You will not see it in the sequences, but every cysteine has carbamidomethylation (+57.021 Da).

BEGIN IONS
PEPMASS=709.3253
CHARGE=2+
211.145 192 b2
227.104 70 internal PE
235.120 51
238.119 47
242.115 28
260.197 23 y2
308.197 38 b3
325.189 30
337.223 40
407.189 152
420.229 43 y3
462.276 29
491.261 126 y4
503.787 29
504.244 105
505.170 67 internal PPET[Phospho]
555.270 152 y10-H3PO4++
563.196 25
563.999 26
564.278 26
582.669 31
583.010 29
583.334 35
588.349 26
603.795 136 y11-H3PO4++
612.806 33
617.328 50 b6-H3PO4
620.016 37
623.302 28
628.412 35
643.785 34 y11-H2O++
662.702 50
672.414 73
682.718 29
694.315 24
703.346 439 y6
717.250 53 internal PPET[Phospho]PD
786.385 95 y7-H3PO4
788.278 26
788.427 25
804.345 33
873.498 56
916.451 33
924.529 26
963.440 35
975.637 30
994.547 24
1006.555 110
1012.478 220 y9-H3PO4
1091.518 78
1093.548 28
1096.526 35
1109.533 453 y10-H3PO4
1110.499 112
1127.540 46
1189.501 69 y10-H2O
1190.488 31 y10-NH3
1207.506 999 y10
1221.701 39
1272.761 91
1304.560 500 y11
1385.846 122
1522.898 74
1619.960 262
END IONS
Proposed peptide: LPPPET[Phospho]PDACLK (99%)
Modifications: phosphorylation on T6
Molecular formula: C59H97N14O22PS
Bond coverage: 7 of 11
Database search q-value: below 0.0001
Organism: Homo sapiens
Neutral mass: 1416.636 Da

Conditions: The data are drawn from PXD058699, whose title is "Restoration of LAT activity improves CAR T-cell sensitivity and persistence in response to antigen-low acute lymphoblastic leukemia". Organism of origin: Homo sapiens. The protease used was trypsin. Data acquired on Q Exactive HF-X. Multiply charged fragments may be listed at their singly charged m/z, since the data were charge-deconvoluted.